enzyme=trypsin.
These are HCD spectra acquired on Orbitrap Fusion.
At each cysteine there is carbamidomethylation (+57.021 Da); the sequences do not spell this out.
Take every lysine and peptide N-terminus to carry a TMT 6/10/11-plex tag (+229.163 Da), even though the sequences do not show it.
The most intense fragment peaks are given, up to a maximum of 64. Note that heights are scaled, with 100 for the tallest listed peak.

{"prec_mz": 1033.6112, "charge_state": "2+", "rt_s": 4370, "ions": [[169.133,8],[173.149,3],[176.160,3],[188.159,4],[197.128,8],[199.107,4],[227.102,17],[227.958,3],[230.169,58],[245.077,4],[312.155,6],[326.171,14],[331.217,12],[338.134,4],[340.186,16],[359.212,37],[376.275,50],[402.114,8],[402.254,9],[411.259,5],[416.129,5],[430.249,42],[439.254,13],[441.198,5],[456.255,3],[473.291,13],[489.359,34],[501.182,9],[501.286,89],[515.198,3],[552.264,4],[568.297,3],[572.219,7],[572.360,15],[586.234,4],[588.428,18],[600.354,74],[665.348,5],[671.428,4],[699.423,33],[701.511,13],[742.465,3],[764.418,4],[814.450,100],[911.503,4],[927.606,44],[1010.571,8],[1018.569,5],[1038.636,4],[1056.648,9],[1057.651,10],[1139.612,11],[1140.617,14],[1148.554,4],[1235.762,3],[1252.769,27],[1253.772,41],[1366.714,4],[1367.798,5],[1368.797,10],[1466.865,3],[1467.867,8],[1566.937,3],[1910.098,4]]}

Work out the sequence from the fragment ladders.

Taking the precursor at m/z 1033.6112 with its charge of 2+, we get a neutral mass of 2065.208 Da.

Here is the y series, read from the C-terminus and starting from water plus a proton (19.018):
y1 376.275: +357.257 = K(+229.16)
y2 489.359: +113.084 = L/I
y3 588.428: +99.069 = V
y4 701.511: +113.083 = L/I
y6 927.606: +226.095 = a gap that fits E + P (order open)
y7 1056.648: +129.042 = E
y9 1252.769: +196.121 = a gap that fits P + V (order open)
y10 1367.798: +115.029 = D
y11 1466.865: +99.067 = V
Mass difference, last y ion to MH+: 599.35 = a stretch of undetermined residues

The b series goes from the N-terminus, and its starting value is a proton (1.007):
b1 359.212: +358.205 = E with the terminal +229.16
b2 430.249: +71.037 = A
b3 501.286: +71.037 = A
b4 600.354: +99.068 = V
b5 699.423: +99.069 = V
b6 814.450: +115.027 = D
b7 911.503: +97.053 = P
b8 1010.571: +99.068 = V
b9 1139.612: +129.041 = E

The steps fix EAAVVDPVE<226.095>LVLK, where a mass stands for residues that they leave open. L is written for L/I.

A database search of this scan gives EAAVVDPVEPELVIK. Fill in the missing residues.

226.095: PE, 226.095 by calculation
Whole peptide: calculated 2065.208 Da, measured 2065.208.

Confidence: almost certain, 99%
Matched peaks:
- y1, 376.275
- y2, 489.359
- y3, 588.428
- y4, 701.511
- y6, 927.606
- y7, 1056.648
- y9, 1252.769
- y10, 1367.798
- y11, 1466.865
- b1, 359.212
- b2, 430.249
- b3, 501.286
- b4, 600.354
- b5, 699.423
- b6, 814.450
- b7, 911.503
- b8, 1010.571
- b9, 1139.612
- y7-H2O, 1038.636
- a1, 331.217
- a2, 402.254
- a3, 473.291
- a4, 572.360
- a5, 671.428
- internal PV-CO, 169.133
- internal PV, 197.128
- internal EP-CO, 199.107
- internal EP, 227.102
- internal VDP, 312.155
- internal PVE, 326.171
- internal PEL, 340.186
- internal PELV, 439.254
- internal DPVE, 441.198
- internal PVEPE, 552.264
- internal PVEPEL, 665.348
- tag ion, 230.169
- y7 iso1, 1057.651
- b9 iso1, 1140.617
- y9 iso1, 1253.772